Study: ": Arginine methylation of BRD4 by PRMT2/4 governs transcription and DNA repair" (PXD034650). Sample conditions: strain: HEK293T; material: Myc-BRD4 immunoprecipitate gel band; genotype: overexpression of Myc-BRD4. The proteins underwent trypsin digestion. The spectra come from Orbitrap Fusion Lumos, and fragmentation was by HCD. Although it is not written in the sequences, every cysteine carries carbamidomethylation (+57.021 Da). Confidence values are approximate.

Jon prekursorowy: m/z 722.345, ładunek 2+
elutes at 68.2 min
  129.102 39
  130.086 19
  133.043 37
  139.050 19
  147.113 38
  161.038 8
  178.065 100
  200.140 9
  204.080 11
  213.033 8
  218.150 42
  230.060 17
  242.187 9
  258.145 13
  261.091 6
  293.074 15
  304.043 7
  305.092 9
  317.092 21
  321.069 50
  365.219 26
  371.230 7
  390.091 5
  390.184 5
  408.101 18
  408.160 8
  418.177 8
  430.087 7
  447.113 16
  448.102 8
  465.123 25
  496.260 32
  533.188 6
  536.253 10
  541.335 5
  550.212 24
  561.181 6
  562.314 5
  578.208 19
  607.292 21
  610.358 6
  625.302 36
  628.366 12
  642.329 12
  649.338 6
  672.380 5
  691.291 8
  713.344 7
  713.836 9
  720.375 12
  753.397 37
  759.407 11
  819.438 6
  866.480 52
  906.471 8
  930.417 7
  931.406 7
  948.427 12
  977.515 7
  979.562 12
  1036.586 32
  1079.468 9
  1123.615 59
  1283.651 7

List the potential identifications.
CCSGILKEMFAK - confident

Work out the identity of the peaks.
147.113  y1
218.150  y2
365.219  y3
496.260  y4
625.302  y5
753.397  y6
866.480  y7
979.562  y8
1036.586  y9
1123.615  y10
562.314  y10++
1283.651  y11
642.329  y11++
321.069  b2
408.101  b3
465.123  b4
578.208  b5
691.291  b6
948.427  b8
1079.468  b9
129.102  y1-H2O
130.086  y1-NH3
200.140  y2-H2O
607.292  y5-H2O
390.091  b3-H2O
447.113  b4-H2O
930.417  b8-H2O
931.406  b8-NH3
133.043  a1
293.074  a2
550.212  a5
713.344  parent-H2O++
713.836  parent-NH3++
242.187  internal-LK
258.145  internal-KE
261.091  internal-EM
305.092  internal-CSG
371.230  internal-LKE
408.160  internal-EMF
418.177  internal-CSGI
536.253  internal-KEMF